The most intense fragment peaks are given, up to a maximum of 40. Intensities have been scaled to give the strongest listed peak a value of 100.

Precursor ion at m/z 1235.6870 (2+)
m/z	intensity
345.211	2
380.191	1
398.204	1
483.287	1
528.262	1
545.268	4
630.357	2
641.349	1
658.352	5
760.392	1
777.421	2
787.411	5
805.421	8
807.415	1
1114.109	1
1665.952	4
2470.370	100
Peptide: GGPSVFIFPPNIKDVLMISLTPK (90%)
Mods: none
Theoretical neutral mass: 2469.3705 Da
Precursor mass error: -4.5 ppm
Share of listed intensity explained: 96%
Backbone bonds with an ion: 6 of 22
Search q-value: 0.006
Measured neutral mass: 2469.359 Da
Specificity: one end was not made by the enzyme
Residues the ladder does not order: G1-V5, P9-L20, P22-K23
Annotation: 345.211 is y3+ | 380.191 is b5-H2O+ | 398.204 is b5+ | 545.268 is b6+ | 630.357 is a7+ | 658.352 is b7+ | 777.421 is a8+ | 787.411 is b8-H2O+ | 805.421 is b8+ | 1114.109 is b21++ | 1665.952 is y15+ | 2470.370 is parent+

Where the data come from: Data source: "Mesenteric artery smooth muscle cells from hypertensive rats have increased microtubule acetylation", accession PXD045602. Sample source (organism): Rattus norvegicus. Sample conditions: material: mesenteric artery; extract: anti-acetylated tubulin immunoprecipitation, trypsin and Glu-C digest. enzyme=trypsin. For these measurements the instrument was timsTOF Pro. Where isotope peaks gave a fragment's charge, it was converted to its singly charged m/z.